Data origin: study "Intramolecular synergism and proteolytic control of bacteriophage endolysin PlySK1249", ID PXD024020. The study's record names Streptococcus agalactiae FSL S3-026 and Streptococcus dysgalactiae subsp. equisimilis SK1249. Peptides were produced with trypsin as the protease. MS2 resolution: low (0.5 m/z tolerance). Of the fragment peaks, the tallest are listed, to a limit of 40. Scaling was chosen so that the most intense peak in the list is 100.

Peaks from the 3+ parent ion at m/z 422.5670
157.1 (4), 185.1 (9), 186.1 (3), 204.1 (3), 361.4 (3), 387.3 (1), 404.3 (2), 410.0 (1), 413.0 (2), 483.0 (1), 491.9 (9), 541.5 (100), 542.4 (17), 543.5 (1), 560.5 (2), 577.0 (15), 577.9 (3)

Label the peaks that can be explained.
y(9)^2 = 491.9, y(10)^2 +V = 541.5, y(10)^3 = 361.4, y(11)^2 +A = 577.0, b(2) +LA = 185.1, b(4) +VE = 413.0, a(2) = 157.1

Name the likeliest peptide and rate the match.
LAVEGHVLNADK
Confidence: near certain, 99%

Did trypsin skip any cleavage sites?
No missed cleavages.

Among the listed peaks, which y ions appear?
y9, y10 and y11.